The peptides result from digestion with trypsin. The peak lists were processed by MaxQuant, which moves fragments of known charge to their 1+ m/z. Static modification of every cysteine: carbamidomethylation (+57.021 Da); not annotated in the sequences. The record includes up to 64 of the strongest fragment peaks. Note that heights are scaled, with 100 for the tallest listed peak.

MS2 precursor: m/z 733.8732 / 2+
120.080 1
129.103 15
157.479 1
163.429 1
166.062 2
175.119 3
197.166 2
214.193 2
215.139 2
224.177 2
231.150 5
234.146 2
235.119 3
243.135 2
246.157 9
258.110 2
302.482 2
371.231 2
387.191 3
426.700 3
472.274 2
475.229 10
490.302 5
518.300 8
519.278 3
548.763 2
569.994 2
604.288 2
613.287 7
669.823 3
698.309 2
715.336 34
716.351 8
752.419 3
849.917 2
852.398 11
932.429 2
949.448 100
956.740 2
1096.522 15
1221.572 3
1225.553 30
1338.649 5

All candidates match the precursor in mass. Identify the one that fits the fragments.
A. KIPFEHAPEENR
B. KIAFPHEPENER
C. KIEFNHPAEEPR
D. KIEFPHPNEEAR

D, peptide KIEFPHPNEEAR. Totals of matched b and y ions: 9 for A, 5 for B, 11 for C and 17 for D.

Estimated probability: 0.99
Peak assignments: 120.080 is immonium F | 175.119 is y1 | 214.193 is a2 | 215.139 is IE-CO internal | 224.177 is b2-H2O | 235.119 is PH internal | 243.135 is IE internal | 246.157 is y2 | 371.231 is b3 | 426.700 is y7^2 | 475.229 is y8^2 | 490.302 is a4 | 518.300 is b4 | 548.763 is y9^2 | 604.288 is y10-H2O^2 | 613.287 is y10^2 | 669.823 is y11^2 | 698.309 is y6-NH3 | 715.336 is y6 | 752.419 is b6 | 852.398 is y7 | 932.429 is y8-NH3 | 949.448 is y8 | 1096.522 is y9 | 1221.572 is b10 | 1225.553 is y10 | 1338.649 is y11